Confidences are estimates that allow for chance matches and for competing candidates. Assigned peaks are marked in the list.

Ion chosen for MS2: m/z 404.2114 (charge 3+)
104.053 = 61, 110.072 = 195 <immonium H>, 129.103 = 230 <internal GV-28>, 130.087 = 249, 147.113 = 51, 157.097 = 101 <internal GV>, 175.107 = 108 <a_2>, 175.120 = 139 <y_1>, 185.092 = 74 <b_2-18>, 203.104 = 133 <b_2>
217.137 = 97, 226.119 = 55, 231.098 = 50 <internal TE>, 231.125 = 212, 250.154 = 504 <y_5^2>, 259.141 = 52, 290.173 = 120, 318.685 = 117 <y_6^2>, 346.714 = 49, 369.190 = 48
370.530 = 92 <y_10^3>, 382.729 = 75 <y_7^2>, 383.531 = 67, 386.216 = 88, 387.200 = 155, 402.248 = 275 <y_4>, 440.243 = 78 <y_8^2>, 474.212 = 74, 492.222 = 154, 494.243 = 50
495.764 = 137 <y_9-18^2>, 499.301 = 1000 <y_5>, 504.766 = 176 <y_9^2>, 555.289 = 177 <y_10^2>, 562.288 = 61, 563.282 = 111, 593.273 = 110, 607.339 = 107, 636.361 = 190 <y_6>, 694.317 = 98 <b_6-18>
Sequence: TTEDKHPGVAR
Reliability: very high, 99%
Elemental formula: C50H83N17O18; Precursor error: +1.8 ppm; Explained intensity: 67%; Bonds covered: 8 of 10; Measured neutral mass: 1209.612 Da

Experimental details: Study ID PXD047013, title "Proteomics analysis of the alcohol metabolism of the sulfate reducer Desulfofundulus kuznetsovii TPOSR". The sample originates from Desulfofundulus sp. TPOSR. The protein sample was treated with trypsin for digestion. Acquired on Orbitrap Exploris 480 with HCD.